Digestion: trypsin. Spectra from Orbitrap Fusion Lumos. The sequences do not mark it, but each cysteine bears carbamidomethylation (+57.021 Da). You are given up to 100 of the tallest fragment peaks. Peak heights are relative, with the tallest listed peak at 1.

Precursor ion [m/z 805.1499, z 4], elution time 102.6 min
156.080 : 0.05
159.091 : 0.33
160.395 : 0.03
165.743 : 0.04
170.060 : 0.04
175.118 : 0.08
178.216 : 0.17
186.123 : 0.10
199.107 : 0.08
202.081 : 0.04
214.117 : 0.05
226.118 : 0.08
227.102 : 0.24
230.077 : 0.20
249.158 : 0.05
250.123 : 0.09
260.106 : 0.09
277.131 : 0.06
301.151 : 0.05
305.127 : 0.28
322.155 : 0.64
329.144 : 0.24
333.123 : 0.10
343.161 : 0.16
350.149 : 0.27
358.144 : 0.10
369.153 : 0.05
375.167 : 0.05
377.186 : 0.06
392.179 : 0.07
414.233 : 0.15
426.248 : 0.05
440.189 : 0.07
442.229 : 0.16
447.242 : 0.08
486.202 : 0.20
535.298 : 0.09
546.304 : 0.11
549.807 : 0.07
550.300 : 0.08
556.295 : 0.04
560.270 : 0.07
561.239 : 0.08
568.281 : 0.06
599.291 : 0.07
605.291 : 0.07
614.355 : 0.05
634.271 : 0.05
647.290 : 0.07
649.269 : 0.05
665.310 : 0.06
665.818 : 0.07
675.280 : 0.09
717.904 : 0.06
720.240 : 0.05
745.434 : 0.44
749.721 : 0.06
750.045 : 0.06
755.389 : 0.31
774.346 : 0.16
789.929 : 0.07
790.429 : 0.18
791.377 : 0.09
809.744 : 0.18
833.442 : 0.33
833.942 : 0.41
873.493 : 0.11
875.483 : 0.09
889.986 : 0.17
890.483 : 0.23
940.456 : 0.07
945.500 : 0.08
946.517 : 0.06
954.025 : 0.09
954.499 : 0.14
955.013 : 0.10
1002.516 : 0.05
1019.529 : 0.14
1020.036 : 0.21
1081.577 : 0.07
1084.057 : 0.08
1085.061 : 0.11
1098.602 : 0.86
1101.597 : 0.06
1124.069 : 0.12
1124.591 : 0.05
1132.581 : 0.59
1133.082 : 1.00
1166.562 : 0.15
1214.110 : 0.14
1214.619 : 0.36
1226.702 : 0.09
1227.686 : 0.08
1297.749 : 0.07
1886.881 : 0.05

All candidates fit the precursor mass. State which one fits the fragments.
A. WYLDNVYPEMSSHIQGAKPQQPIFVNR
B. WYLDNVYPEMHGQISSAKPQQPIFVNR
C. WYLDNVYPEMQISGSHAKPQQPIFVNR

Answer: C

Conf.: almost certain, 99%
Fragment assignments: 159.091 (imm. W), 175.118 (y1), 186.123 (NV-CO internal), 199.107 (PE-CO internal), 202.081 (DN-CO internal), 214.117 (NV internal), 226.118 (PQ internal), 227.102 (PE internal), 230.077 (DN internal), 260.106 (MQ internal), 322.155 (a2), 329.144 (DNV internal), 343.161 (LDN internal), 350.149 (b2), 358.144 (PEM internal), 369.153 (SGSH internal), 392.179 (YLD internal), 442.229 (LDNV internal), 486.202 (PEMQ internal), 535.298 (y4), 549.807 (y9++), 675.280 (b5-NH3), 717.904 (y12++), 745.434 (y6), 755.389 (y20+++), 774.346 (b6-NH3), 789.929 (y14++), 791.377 (b6), 809.744 (y21+++), 833.442 (y15++), 833.942 (y15++ 13C), 873.493 (y7), 889.986 (y16++), 890.483 (y16++ 13C), 945.500 (y17-NH3++), 954.025 (y17++), 1019.529 (y18++), 1020.036 (y18++ 13C), 1081.577 (y9-NH3), 1084.057 (y19++), 1098.602 (y9), 1124.069 (y20-NH3++), 1132.581 (y20++), 1133.082 (y20++ 13C), 1214.110 (y21++), 1214.619 (y21++ 13C), 1226.702 (y10), 1297.749 (y11)